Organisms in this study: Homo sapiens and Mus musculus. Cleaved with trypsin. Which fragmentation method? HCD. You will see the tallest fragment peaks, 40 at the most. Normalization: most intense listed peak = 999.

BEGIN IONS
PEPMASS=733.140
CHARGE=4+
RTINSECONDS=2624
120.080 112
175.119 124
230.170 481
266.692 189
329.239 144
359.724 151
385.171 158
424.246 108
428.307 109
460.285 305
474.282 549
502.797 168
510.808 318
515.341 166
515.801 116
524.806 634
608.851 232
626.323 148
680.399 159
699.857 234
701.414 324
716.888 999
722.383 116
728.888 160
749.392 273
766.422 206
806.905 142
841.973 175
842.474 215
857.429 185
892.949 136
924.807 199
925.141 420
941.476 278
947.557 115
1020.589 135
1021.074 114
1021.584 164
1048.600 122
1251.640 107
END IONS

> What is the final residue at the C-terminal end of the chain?
It is arginine (R).

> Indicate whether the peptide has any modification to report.
Yes, list a TMT 6/10/11-plex tag on the N-terminus, a TMT 6/10/11-plex tag on K1 and a TMT 6/10/11-plex tag on K20.

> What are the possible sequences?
{"(tmt)-K(tmt)GSSETPATDVFSSTEEGEK(tmt)R": "secure, 99%"}

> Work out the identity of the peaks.
immonium F	120.080
y1+	175.119
whole tag	230.170
y2++	266.692
y4++	359.724
internal PATD	385.171
y5++	424.246
b5++	474.282
b6-H2O++	515.801
b6++	524.806
b8++	608.851
y9++	626.323
y10++	699.857
y4-NH3+	701.414
b10++	716.888
prec-NH3++++	728.888
y11++	749.392
b11++	766.422
y12++	806.905
y13++	857.429
y14++	892.949
y15++	941.476
b5+	947.557
b6+	1048.600
y9+	1251.640

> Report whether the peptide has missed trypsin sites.
Yes, 2; the enzyme did not cut after K1 and K20.

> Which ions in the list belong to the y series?
y1, y2, y4, y5, y9, y10, y11, y12, y13, y14 and y15.

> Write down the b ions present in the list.
b5, b6, b8, b10 and b11.

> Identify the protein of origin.
26S proteasome non-ATPase regulatory subunit 12 (Psmd12, Q9D8W5, Mus musculus), residues 330 to 350.